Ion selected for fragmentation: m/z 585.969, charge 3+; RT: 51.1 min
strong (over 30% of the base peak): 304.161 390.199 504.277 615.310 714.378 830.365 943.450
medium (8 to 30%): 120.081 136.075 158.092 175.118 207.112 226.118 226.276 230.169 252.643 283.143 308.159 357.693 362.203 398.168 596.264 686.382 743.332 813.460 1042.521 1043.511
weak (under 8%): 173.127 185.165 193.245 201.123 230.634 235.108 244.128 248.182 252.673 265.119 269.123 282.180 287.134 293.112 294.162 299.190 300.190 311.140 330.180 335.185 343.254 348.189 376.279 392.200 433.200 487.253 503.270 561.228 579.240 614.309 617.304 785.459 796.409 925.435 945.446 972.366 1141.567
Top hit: (+229.16)-C(+57.02)PQVVISFYEER [99%]
Modifications: a TMT 6/10/11-plex tag on the N-terminus and carbamidomethylation on C1
Formula: C76[13C]4H123N18[15N]O23S
Intensity explained: 75%
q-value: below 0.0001
Taxon: Homo sapiens
Observed mass: 1754.885 Da
Order not shown by the fragments: none
Assigned peaks: 120.081 = imm. F, 136.075 = imm. Y, 158.092 = y(1)-NH3, 173.127 = internal-IS-CO, 175.118 = y(1), 201.123 = internal-IS, 207.112 = internal-SF-CO, 226.118 = internal-PQ, 230.169 = whole tag, 235.108 = internal-SF, 265.119 = internal-YE-CO, 282.180 = internal-VIS-H2O, 283.143 = internal-FY-CO, 287.134 = y(2)-NH3, 293.112 = internal-YE, 300.190 = internal-VIS, 304.161 = y(2), 311.140 = internal-FY, 330.180 = internal-ISF-H2O, 348.189 = internal-ISF, 362.203 = a(1), 390.199 = b(1), 398.168 = internal-SFY, 433.200 = y(3), 487.253 = b(2), 579.240 = y(4)-NH3, 596.264 = y(4), 615.310 = b(3), 686.382 = a(4), 714.378 = b(4), 743.332 = y(5), 830.365 = y(6), 925.435 = y(7)-H2O, 943.450 = y(7), 1042.521 = y(8)

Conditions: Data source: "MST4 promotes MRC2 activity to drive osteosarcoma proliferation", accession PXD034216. This one is from Homo sapiens. Experimental condition: strain: SaOS-2; material: osteosarcoma cells; tmt mix: MST4 overexpression and empty vector control, three replicates each. Digestion of the proteins employed trypsin. Spectra were recorded on Orbitrap Fusion using HCD fragmentation.